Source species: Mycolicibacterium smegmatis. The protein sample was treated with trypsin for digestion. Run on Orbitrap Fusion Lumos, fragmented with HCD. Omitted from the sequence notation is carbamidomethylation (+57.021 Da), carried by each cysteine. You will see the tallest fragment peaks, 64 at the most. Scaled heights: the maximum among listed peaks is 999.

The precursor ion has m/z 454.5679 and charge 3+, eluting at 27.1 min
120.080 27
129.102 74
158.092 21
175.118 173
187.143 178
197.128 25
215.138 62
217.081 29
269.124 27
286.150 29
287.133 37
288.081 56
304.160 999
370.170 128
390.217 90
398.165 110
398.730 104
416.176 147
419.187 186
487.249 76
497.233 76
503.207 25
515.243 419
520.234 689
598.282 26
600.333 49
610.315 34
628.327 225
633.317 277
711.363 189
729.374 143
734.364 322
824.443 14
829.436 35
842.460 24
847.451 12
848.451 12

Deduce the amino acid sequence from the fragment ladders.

At charge 3+, a precursor m/z of 454.5679 gives a neutral mass of 1360.682 Da.

Here is the y series, read from the C-terminus and starting from water plus a proton (19.018):
y1 175.118: +156.100 = R
y2 304.160: +129.042 = E
y3 419.187: +115.027 = D
y4 520.234: +101.047 = T
y5 633.317: +113.083 = L/I
y6 734.364: +101.047 = T
y7 847.451: +113.087 = L/I
Last y ion to MH+: 514.24 = a stretch that the mass alone does not identify

Start at 1.007 (a proton) and follow the b series from the N-terminus:
b ion 416.176: +415.169 = a stretch that the mass alone does not identify
b ion 515.243: +99.067 = V
b ion 628.327: +113.084 = L/I
b ion 729.374: +101.047 = T
b ion 842.460: +113.086 = L/I

From these steps alone: [gap 415.169]VLTLTDER. Mass does not tell L from I, so L stands for either.

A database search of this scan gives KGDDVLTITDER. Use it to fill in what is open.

KGDD accounts for the 415.169 gap (calc. 415.170).
The whole peptide comes to 1360.683 Da, against 1360.682 measured.

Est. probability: 0.99
Explained peaks: y1 = 175.118; y2 = 304.160; y3 = 419.187; y4 = 520.234; y5 = 633.317; y6 = 734.364; y7 = 847.451; b4 = 416.176; b5 = 515.243; b6 = 628.327; b7 = 729.374; b8 = 842.460; y1-NH3 = 158.092; y2-H2O = 286.150; y2-NH3 = 287.133; y4-NH3 = 503.207; y7-H2O = 829.436; b4-H2O = 398.165; b5-H2O = 497.233; b6-H2O = 610.315; b7-H2O = 711.363; b8-H2O = 824.443; a5 = 487.249; a6 = 600.333; LT-CO internal = 187.143; LT-H2O internal = 197.128; LT internal = 215.138; TD internal = 217.081; GDD internal = 288.081; y7 iso1 = 848.451